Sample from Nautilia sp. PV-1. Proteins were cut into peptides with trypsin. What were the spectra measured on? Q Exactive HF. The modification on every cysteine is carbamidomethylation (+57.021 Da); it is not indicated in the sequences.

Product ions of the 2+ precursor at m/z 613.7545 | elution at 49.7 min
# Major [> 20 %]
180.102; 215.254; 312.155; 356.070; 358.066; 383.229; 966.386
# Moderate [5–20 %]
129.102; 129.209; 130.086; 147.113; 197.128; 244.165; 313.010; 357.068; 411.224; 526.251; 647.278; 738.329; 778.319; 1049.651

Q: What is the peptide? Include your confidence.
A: IM(ox)GMMCNEPK
Estimated probability: 0.98
Close rivals: none

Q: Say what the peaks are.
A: 147.113 (y1), 244.165 (y2), 647.278 (y5), 778.319 (y6), 966.386 (y8), 129.102 (y1-H2O), 130.086 (y1-NH3), 197.128 (b2-CH4SO)

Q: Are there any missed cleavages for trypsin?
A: None.